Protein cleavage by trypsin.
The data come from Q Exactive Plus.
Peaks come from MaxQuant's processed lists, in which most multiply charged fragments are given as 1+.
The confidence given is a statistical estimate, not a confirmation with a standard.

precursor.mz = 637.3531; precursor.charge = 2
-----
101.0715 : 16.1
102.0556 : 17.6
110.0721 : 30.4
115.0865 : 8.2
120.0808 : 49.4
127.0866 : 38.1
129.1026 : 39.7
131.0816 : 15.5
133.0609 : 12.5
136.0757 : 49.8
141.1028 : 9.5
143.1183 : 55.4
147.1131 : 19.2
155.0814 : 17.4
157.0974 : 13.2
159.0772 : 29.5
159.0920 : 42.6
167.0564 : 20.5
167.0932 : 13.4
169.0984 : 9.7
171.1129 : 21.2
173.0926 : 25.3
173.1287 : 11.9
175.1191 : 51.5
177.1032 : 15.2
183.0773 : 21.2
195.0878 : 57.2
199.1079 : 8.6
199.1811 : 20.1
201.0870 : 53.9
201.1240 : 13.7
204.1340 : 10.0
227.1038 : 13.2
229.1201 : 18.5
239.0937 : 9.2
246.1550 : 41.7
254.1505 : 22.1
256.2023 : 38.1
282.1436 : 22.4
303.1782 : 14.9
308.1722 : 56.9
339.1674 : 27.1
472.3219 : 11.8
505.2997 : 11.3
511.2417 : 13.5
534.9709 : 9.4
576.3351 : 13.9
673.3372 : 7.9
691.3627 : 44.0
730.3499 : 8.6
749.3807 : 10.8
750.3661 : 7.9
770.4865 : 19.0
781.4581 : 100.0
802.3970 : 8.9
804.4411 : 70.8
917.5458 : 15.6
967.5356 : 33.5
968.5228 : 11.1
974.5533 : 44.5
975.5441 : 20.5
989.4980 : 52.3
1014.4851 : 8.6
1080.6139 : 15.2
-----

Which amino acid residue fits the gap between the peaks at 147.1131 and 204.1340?
The gap equals 57.0209 and corresponds to glycine (G), which has a residue mass of 57.0215.

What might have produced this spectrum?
{"EAVGLLDASTLGK": "confident"}

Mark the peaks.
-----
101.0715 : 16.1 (none)
102.0556 : 17.6 (a1)
110.0721 : 30.4 (none)
115.0865 : 8.2 (none)
120.0808 : 49.4 (none)
127.0866 : 38.1 (none)
129.1026 : 39.7 (y1-H2O)
131.0816 : 15.5 (none)
133.0609 : 12.5 (none)
136.0757 : 49.8 (none)
141.1028 : 9.5 (none)
143.1183 : 55.4 (none)
147.1131 : 19.2 (y1)
155.0814 : 17.4 (none)
157.0974 : 13.2 (none)
159.0772 : 29.5 (none)
159.0920 : 42.6 (none)
167.0564 : 20.5 (none)
167.0932 : 13.4 (none)
169.0984 : 9.7 (none)
171.1129 : 21.2 (none)
173.0926 : 25.3 (a2)
173.1287 : 11.9 (none)
175.1191 : 51.5 (none)
177.1032 : 15.2 (none)
183.0773 : 21.2 (b2-H2O)
195.0878 : 57.2 (none)
199.1079 : 8.6 (none)
199.1811 : 20.1 (none)
201.0870 : 53.9 (b2)
201.1240 : 13.7 (none)
204.1340 : 10.0 (y2)
227.1038 : 13.2 (none)
229.1201 : 18.5 (none)
239.0937 : 9.2 (none)
246.1550 : 41.7 (none)
254.1505 : 22.1 (none)
256.2023 : 38.1 (none)
282.1436 : 22.4 (b3-H2O)
303.1782 : 14.9 (none)
308.1722 : 56.9 (none)
339.1674 : 27.1 (b4-H2O)
472.3219 : 11.8 (none)
505.2997 : 11.3 (y5)
511.2417 : 13.5 (none)
534.9709 : 9.4 (none)
576.3351 : 13.9 (y6)
673.3372 : 7.9 (none)
691.3627 : 44.0 (y7)
730.3499 : 8.6 (none)
749.3807 : 10.8 (none)
750.3661 : 7.9 (none)
770.4865 : 19.0 (none)
781.4581 : 100.0 (none)
802.3970 : 8.9 (none)
804.4411 : 70.8 (y8)
917.5458 : 15.6 (none)
967.5356 : 33.5 (none)
968.5228 : 11.1 (none)
974.5533 : 44.5 (y10)
975.5441 : 20.5 (none)
989.4980 : 52.3 (none)
1014.4851 : 8.6 (none)
1080.6139 : 15.2 (none)
-----

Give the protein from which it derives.
Sarcosine oxidase subunit alpha (IPC1295_20710, A0A5K1S637), residues 662 to 674 (shared; other genes: 8).

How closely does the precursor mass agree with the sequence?
Compared with the calculated m/z (637.3535), the error amounts to -0.7 ppm.

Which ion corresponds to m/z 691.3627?
That's y7 at m/z 691.3627, in other words the last 7 residues (DASTLGK), charge 1+.

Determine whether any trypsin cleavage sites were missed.
None.